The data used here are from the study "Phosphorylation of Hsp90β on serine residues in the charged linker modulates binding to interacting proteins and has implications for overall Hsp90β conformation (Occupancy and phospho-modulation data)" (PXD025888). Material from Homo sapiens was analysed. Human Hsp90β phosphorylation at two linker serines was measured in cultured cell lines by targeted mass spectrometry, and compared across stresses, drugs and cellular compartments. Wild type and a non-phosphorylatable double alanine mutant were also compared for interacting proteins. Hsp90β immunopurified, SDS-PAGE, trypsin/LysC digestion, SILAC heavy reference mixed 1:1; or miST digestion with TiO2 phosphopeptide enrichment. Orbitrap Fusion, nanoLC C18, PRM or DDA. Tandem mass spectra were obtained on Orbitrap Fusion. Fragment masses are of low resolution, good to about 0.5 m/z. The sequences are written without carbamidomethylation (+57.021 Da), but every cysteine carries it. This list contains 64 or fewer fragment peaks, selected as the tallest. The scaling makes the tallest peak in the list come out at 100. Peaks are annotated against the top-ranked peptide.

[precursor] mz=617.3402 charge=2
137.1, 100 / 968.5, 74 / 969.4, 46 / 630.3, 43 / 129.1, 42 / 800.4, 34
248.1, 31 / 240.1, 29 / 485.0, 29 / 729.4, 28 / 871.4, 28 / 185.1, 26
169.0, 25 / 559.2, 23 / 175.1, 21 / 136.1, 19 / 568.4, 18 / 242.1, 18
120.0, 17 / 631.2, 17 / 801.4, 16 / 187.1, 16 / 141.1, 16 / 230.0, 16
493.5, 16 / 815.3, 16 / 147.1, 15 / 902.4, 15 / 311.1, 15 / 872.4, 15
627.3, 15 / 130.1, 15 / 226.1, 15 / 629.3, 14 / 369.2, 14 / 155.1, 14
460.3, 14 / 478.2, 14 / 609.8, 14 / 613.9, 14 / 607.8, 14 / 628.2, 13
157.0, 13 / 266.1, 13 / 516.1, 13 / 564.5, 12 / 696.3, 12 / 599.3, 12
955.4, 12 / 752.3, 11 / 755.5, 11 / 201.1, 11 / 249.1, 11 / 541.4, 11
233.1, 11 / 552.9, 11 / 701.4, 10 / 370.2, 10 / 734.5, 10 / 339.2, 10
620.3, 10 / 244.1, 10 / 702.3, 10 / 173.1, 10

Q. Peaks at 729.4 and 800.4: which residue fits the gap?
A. The gap equals 71.0 and corresponds to alanine (A), which has a residue mass of 71.0.

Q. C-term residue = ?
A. It is arginine (R).

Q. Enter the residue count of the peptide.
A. Residue count: 12.

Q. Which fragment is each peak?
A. 185.1 is y1, 248.1 is b2-18, 266.1 is b2, 369.2 is y3-18, 552.9 is y11^2, 559.2 is y5, 630.3 is y6, 631.2 is y6 13C, 729.4 is y7, 800.4 is y8, 801.4 is y8 13C, 871.4 is y9, 872.4 is y9 13C, 968.5 is y10, 969.4 is y10 13C

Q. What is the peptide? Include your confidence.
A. EK[Label:13C(6)15N(2)]PAAVATAMAR[Label:13C(6)15N(4)] (near certain, 99%)

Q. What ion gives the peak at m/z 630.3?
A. Assignment for m/z 630.3: y6, i.e. the last 6 residues (ATAMAR), charge 1+.